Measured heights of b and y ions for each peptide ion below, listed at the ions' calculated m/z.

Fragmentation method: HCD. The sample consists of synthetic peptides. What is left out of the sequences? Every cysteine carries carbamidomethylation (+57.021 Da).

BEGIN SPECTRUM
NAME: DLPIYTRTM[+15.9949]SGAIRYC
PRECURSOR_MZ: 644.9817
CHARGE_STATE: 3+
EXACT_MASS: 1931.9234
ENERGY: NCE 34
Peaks
1074.471 / 0.8 [y(9)]
852.913 / 23.4 [y(14)^2+]
826.388 / 3.1 [y(7)]
804.387 / 39.3 [y(13)^2+]
747.845 / 100.0 [y(12)^2+]
739.356 / 5.9 [y(6)]
682.334 / 2.3 [y(5)]
666.313 / 15.1 [y(11)^2+]
615.790 / 2.9 [y(10)^2+]
611.297 / 1.8 [y(4)]
602.318 / 0.5 [b(5)]
498.213 / 1.6 [y(3)]
439.255 / 0.8 [b(4)]
342.112 / 3.4 [y(2)]
326.171 / 4.8 [b(3)]
229.118 / 8.1 [b(2)]
179.048 / 13.1 [y(1)]
END SPECTRUM

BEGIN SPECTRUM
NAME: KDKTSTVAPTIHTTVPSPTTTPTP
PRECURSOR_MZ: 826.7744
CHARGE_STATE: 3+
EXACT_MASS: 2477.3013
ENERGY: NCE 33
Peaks
1142.642 / 12.1 [b(11)]
1083.076 / 17.2 [b(21)^2+]
982.028 / 12.3 [b(19)^2+]
882.978 / 53.3 [b(17)^2+]
839.462 / 5.7 [b(16)^2+]
831.457 / 35.1 [b(8)]
790.936 / 53.9 [b(15)^2+]
760.420 / 22.3 [b(7)]
741.402 / 18.0 [b(14)^2+]
690.878 / 12.6 [b(13)^2+]
661.352 / 4.5 [b(6)]
640.354 / 11.4 [b(12)^2+]
560.304 / 4.7 [b(5)]
473.272 / 5.6 [b(4)]
416.232 / 5.3 [b(8)^2+]
415.219 / 8.2 [y(4)]
372.224 / 15.2 [b(3)]
314.171 / 81.9 [y(3)]
244.129 / 11.0 [b(2)]
217.118 / 21.1 [y(2)]
116.071 / 100.0 [y(1)]
END SPECTRUM

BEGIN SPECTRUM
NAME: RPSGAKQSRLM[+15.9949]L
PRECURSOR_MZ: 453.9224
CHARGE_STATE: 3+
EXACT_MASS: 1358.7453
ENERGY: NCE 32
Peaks
891.508 / 2.3 [y(7)]
763.413 / 54.6 [y(6)]
635.354 / 58.0 [y(5)]
614.833 / 19.1 [b(11)^2+]
602.329 / 5.7 [y(11)^2+]
597.347 / 53.3 [b(6)]
553.803 / 2.2 [y(10)^2+]
548.323 / 5.3 [y(4)]
541.315 / 9.8 [b(10)^2+]
484.773 / 15.3 [b(9)^2+]
469.252 / 100.0 [b(5)]
446.258 / 6.2 [y(7)^2+]
406.722 / 1.5 [b(8)^2+]
398.215 / 23.6 [b(4)]
392.221 / 1.5 [y(3)]
382.210 / 4.7 [y(6)^2+]
363.206 / 19.4 [b(7)^2+]
318.181 / 1.1 [y(5)^2+]
299.177 / 3.0 [b(6)^2+]
279.137 / 3.7 [y(2)]
254.161 / 2.3 [b(2)]
235.130 / 1.0 [b(5)^2+]
132.102 / 8.7 [y(1)]
END SPECTRUM

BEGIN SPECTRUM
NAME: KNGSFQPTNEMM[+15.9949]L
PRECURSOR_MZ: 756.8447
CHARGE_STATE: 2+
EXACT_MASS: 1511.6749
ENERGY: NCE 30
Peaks
1234.552 / 24.3 [b(11)]
1103.512 / 39.0 [b(10)]
974.469 / 14.2 [b(9)]
860.426 / 18.8 [b(8)]
851.364 / 76.3 [y(7)]
662.326 / 100.0 [b(6)]
617.780 / 13.2 [b(11)^2+]
552.259 / 40.6 [b(10)^2+]
534.267 / 18.5 [b(5)]
410.178 / 43.4 [y(3)]
279.137 / 98.5 [y(2)]
132.102 / 10.3 [y(1)]
END SPECTRUM

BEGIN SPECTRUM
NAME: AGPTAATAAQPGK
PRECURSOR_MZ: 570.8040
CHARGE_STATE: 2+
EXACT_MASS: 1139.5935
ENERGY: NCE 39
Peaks
915.489 / 9.6 [y(10)]
814.442 / 12.0 [y(9)]
743.405 / 20.9 [y(8)]
672.367 / 16.5 [y(7)]
506.775 / 4.4 [y(11)^2+]
500.283 / 7.9 [y(5)]
469.241 / 5.2 [b(6)]
398.203 / 10.1 [b(5)]
327.166 / 6.3 [b(4)]
301.187 / 100.0 [y(3)]
226.119 / 21.5 [b(3)]
204.134 / 32.5 [y(2)]
147.113 / 28.3 [y(1)]
129.066 / 13.7 [b(2)]
END SPECTRUM

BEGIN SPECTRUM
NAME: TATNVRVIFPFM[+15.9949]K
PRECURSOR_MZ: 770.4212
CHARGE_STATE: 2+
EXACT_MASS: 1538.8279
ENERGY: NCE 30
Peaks
1393.730 / 6.3 [b(12)]
1246.694 / 32.5 [b(11)]
1002.573 / 100.0 [b(9)]
855.505 / 36.1 [b(8)]
742.421 / 9.7 [b(7)]
685.338 / 13.4 [y(5)]
684.379 / 5.1 [y(11)^2+]
643.352 / 8.4 [b(6)]
623.851 / 5.2 [b(11)^2+]
550.317 / 10.8 [b(10)^2+]
538.269 / 48.4 [y(4)]
501.790 / 5.6 [b(9)^2+]
487.251 / 3.0 [b(5)]
441.217 / 6.6 [y(3)]
388.183 / 4.2 [b(4)]
294.148 / 31.6 [y(2)]
173.092 / 6.1 [b(2)]
147.113 / 20.8 [y(1)]
END SPECTRUM

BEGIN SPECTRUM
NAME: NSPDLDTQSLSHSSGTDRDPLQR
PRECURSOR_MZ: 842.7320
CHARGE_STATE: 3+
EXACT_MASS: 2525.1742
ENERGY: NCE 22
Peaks
1176.539 / 4.3 [b(22)^2+]
1163.057 / 47.8 [y(21)^2+]
1114.531 / 8.2 [y(20)^2+]
1057.017 / 5.1 [y(19)^2+]
1007.441 / 68.5 [b(19)^2+]
1000.475 / 21.5 [y(18)^2+]
942.962 / 14.2 [y(17)^2+]
892.438 / 47.2 [y(16)^2+]
828.408 / 53.2 [y(15)^2+]
784.892 / 16.4 [y(14)^2+]
743.321 / 13.5 [b(7)]
728.350 / 26.7 [y(13)^2+]
684.834 / 7.7 [y(12)^2+]
642.273 / 3.5 [b(6)]
616.305 / 12.3 [y(11)^2+]
572.789 / 5.1 [y(10)^2+]
527.246 / 4.4 [b(5)]
513.314 / 100.0 [y(4)]
392.725 / 19.7 [y(6)^2+]
202.082 / 33.8 [b(2)]
175.119 / 7.5 [y(1)]
END SPECTRUM

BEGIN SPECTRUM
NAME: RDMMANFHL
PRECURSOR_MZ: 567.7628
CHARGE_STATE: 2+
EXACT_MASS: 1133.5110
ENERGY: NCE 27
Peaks
1003.424 / 2.0 [b(8)]
978.417 / 1.4 [y(8)]
866.365 / 100.0 [b(7)]
863.390 / 2.4 [y(7)]
732.350 / 1.5 [y(6)]
719.296 / 31.7 [b(6)]
605.253 / 5.6 [b(5)]
601.309 / 2.3 [y(5)]
534.216 / 3.5 [b(4)]
530.272 / 2.6 [y(4)]
502.215 / 80.9 [b(8)^2+]
433.686 / 3.2 [b(7)^2+]
416.229 / 5.2 [y(3)]
403.176 / 0.9 [b(3)]
360.152 / 2.7 [b(6)^2+]
303.130 / 0.9 [b(5)^2+]
272.135 / 2.6 [b(2)]
269.161 / 35.3 [y(2)]
132.102 / 2.3 [y(1)]
END SPECTRUM

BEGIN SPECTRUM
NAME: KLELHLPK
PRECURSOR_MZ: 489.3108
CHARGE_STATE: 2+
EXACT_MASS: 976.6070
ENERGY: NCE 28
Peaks
849.519 / 46.1 [y(7)]
831.509 / 2.5 [b(7)]
736.435 / 38.9 [y(6)]
734.456 / 70.7 [b(6)]
621.372 / 18.3 [b(5)]
607.393 / 12.0 [y(5)]
494.309 / 7.3 [y(4)]
484.313 / 4.1 [b(4)]
425.263 / 6.8 [y(7)^2+]
416.258 / 4.7 [b(7)^2+]
371.229 / 3.7 [b(3)]
367.732 / 3.1 [b(6)^2+]
357.250 / 12.1 [y(3)]
311.190 / 3.4 [b(5)^2+]
244.166 / 100.0 [y(2)]
242.186 / 5.3 [b(2)]
147.113 / 9.2 [y(1)]
END SPECTRUM

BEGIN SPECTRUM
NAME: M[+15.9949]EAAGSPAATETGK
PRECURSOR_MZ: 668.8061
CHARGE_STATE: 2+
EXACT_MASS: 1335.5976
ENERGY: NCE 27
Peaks
1189.570 / 7.7 [y(13)]
1060.527 / 72.9 [y(12)]
1032.430 / 1.5 [b(11)]
989.490 / 94.4 [y(11)]
918.453 / 100.0 [y(10)]
903.388 / 1.5 [b(10)]
861.431 / 22.7 [y(9)]
802.340 / 2.0 [b(9)]
774.399 / 88.8 [y(8)]
731.303 / 1.2 [b(8)]
677.346 / 3.1 [y(7)]
606.309 / 8.7 [y(6)]
595.288 / 1.0 [y(13)^2+]
563.213 / 15.3 [b(6)]
535.272 / 10.9 [y(5)]
530.767 / 3.0 [y(12)^2+]
476.181 / 6.9 [b(5)]
434.225 / 7.8 [y(4)]
419.159 / 32.3 [b(4)]
387.703 / 3.2 [y(8)^2+]
348.122 / 88.6 [b(3)]
305.182 / 9.4 [y(3)]
277.085 / 69.9 [b(2)]
204.134 / 5.0 [y(2)]
147.113 / 1.7 [y(1)]
END SPECTRUM

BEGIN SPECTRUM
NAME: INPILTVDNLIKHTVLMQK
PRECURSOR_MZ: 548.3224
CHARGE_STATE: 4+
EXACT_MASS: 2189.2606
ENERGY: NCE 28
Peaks
1097.650 / 0.7 [y(9)]
984.566 / 3.6 [y(8)]
933.548 / 11.2 [y(16)^2+]
877.006 / 64.5 [y(15)^2+]
866.498 / 2.1 [b(8)]
856.471 / 4.8 [y(7)]
820.464 / 31.7 [y(14)^2+]
769.940 / 12.3 [y(13)^2+]
720.406 / 14.7 [y(12)^2+]
719.412 / 3.0 [y(6)]
693.066 / 5.4 [y(18)^3+]
682.059 / 2.4 [b(18)^3+]
662.892 / 8.4 [y(11)^2+]
655.052 / 100.0 [y(17)^3+]
639.373 / 3.2 [b(17)^3+]
622.701 / 4.7 [y(16)^3+]
618.364 / 3.9 [y(5)]
605.871 / 2.3 [y(10)^2+]
585.006 / 13.9 [y(15)^3+]
549.329 / 3.8 [y(9)^2+]
547.312 / 8.7 [y(14)^3+]
519.296 / 7.7 [y(4)]
513.629 / 1.8 [y(13)^3+]
492.787 / 3.3 [y(8)^2+]
480.606 / 1.9 [y(12)^3+]
442.264 / 2.0 [y(11)^3+]
438.271 / 3.5 [b(4)]
428.739 / 2.7 [y(7)^2+]
406.212 / 3.6 [y(3)]
325.187 / 4.6 [b(3)]
275.171 / 2.4 [y(2)]
228.134 / 39.0 [b(2)]
147.113 / 2.4 [y(1)]
END SPECTRUM

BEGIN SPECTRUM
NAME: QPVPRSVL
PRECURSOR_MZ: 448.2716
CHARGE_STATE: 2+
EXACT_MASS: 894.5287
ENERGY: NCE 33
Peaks
767.477 / 8.6 [y(7)]
670.425 / 41.8 [y(6)]
571.356 / 100.0 [y(5)]
474.303 / 7.3 [y(4)]
384.242 / 1.2 [y(7)^2+]
382.724 / 41.0 [b(7)^2+]
333.190 / 5.6 [b(6)^2+]
325.187 / 1.2 [b(3)]
286.182 / 7.3 [y(5)^2+]
231.170 / 1.5 [y(2)]
226.119 / 0.6 [b(2)]
132.102 / 20.8 [y(1)]
END SPECTRUM